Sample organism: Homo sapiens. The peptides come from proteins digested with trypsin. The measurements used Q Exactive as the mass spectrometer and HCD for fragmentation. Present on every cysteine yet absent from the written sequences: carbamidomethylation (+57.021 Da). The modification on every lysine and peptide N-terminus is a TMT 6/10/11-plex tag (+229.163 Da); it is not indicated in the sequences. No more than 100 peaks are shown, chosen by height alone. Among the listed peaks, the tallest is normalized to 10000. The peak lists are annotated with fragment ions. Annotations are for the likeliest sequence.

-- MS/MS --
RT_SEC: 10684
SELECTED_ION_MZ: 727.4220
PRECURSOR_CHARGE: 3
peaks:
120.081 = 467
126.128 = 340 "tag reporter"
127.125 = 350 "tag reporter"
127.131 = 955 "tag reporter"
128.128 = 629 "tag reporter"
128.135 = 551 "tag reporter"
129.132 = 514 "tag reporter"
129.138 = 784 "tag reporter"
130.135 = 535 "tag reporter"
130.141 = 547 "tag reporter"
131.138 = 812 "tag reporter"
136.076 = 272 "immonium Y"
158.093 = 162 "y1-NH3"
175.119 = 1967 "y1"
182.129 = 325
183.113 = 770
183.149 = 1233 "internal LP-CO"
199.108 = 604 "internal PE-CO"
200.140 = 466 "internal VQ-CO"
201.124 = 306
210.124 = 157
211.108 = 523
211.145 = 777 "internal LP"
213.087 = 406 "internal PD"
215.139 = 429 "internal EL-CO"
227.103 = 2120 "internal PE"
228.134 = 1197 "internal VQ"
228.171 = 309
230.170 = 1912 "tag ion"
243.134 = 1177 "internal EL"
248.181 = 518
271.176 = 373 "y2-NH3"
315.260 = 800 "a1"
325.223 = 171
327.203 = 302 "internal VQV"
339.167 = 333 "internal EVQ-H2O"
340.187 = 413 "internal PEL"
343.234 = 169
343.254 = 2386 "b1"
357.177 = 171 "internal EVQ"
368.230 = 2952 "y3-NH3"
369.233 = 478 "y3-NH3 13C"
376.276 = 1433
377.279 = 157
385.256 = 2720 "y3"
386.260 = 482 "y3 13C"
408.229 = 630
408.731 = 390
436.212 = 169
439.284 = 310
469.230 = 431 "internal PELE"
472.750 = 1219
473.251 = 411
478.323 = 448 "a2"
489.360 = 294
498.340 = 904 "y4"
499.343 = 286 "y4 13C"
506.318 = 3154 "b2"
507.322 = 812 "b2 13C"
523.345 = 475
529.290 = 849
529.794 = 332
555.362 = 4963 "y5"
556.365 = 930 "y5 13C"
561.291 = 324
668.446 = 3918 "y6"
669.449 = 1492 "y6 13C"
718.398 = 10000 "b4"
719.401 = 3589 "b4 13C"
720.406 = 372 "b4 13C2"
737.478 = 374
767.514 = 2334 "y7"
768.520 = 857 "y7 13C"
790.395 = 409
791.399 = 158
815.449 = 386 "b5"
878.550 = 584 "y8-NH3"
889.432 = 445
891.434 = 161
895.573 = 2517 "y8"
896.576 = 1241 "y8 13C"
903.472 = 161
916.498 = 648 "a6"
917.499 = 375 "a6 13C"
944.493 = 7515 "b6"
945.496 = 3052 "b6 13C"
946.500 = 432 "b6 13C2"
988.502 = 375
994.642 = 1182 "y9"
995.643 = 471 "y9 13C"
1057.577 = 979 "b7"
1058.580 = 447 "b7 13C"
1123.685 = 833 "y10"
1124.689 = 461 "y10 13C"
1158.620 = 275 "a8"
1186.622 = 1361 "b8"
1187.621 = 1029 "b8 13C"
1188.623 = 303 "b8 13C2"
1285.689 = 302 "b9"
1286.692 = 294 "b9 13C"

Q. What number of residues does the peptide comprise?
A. Peptide length = 17 residues.

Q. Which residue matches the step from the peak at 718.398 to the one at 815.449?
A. The gap comes to 97.051. The residue that fits is proline (P), residue mass 97.053.

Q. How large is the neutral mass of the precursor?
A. It comes to 2179.244 Da, via (m/z − 1.00728) × 3.

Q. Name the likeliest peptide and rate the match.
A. IYPDPELEVQVLGLPIR (prob. 99%)